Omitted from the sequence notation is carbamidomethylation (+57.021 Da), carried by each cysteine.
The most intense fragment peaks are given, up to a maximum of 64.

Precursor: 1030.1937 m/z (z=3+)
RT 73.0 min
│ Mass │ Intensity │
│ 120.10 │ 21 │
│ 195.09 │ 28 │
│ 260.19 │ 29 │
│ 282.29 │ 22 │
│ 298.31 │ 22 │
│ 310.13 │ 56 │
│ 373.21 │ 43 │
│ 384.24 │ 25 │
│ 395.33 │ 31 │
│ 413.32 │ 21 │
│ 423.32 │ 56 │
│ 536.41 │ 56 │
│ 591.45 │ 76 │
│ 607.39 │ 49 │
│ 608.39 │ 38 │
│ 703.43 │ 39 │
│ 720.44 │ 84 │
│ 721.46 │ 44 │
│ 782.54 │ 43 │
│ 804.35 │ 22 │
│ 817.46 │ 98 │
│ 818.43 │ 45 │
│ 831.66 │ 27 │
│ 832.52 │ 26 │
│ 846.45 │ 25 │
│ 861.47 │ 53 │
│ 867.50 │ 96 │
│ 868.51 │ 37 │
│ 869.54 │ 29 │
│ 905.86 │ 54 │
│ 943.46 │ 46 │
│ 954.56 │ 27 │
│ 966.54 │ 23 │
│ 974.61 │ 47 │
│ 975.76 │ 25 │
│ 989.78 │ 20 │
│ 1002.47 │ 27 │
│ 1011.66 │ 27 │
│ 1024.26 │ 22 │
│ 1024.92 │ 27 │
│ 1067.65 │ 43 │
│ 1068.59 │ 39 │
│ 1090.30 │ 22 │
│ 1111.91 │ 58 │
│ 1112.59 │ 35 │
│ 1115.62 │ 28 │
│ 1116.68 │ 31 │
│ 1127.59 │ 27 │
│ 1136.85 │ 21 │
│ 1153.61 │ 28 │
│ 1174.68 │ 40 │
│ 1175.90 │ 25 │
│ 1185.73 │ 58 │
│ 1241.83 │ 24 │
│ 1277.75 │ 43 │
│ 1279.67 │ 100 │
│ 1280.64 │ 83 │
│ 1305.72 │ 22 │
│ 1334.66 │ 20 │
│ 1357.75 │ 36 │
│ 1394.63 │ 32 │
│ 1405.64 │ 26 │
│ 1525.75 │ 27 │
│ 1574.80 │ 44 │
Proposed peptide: HGDILALFPYLSVHMDPDIHPEPTVFK (99%)
Elemental formula: C145H214N34O39S; Calculated monoisotopic mass: 3087.5528 Da; Explained intensity: 53%; Protein match: 7-alpha-hydroxycholest-4-en-3-one 12-alpha-hydroxylase (CYP8B1, Q9UNU6); Species: Homo sapiens; Measured neutral mass: 3087.559 Da; Residues whose order the peaks leave open: H1-G2, L7-F8, P9-Y10, L11-H14, P17-D18, P21-E22, P23-K27
What each peak is: y11 (1279.67), y7 (817.46), b8 (867.50), y6 or b7 (720.44), y11 13C (1280.64), y5 (591.45), y19^2+ (1111.91), b3 (310.13), b5 (536.41), b4 (423.32), b16^2+ (905.86), b6 (607.39), y7 13C (818.43), b14^2+ (782.54), y9 (1067.65), b8 13C (868.51), y12 (1394.63), b2 (195.09), b18^2+ (1011.66), y8 (954.56), b18-18^2+ (1002.47), b10 (1127.59), y13 (1525.75), y21^2+ (1241.83), p-18^3+ (1024.26), b20^2+ (1136.85), F immonium (120.10)

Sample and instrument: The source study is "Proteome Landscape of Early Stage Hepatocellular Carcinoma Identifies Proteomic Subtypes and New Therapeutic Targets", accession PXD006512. This one is from Homo sapiens. The digesting enzyme was trypsin. Precursors were fragmented using HCD; instrument: Orbitrap Fusion. The fragment scans are low resolution (about ±0.5 m/z).